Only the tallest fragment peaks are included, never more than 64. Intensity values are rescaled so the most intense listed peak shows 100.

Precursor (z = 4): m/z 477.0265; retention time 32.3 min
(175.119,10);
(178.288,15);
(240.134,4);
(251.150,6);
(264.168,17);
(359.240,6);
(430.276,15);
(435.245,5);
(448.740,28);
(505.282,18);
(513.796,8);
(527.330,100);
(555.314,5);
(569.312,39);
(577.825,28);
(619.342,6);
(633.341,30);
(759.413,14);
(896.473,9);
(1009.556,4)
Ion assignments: 175.119 (y1 +R), 359.240 (y3 +AI), 430.276 (y4 +A), 527.330 (y5 +P), 264.168 (y5²⁺), 759.413 (b7), 896.473 (b8 +H), 448.740 (b8²⁺), 1009.556 (b9 +L), 505.282 (b9²⁺), 569.312 (b10²⁺ +Q), 633.341 (b11²⁺ +Q), 240.134 (PAA internal), 251.150 (HL internal)
First choice: VRTPSFAHLQQIPAAIR
Chance of being right: 0.99
Elemental formula: C86H141N27O22
Precursor error: +1.3 ppm
Protein match: NADH-quinone oxidoreductase subunit C/D (nuoC, P33599)
Location: 557-573
Taxon: Escherichia coli
Precursor neutral mass: 1904.077 Da

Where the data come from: Sample origin: Escherichia coli. Sample details: run type: fraction series; strain: K12; material: affinity pull-down eluate from cell lysate; genotype: SPA-tagged nusG; treatment: anti-FLAG pull-down, bait NusG; extract: sulfo-SDA crosslinked tryptic peptides, peptide size exclusion fraction; fraction: SEC fraction 08. Protein digestion was performed with trypsin. Instrument of acquisition: Orbitrap Fusion Lumos.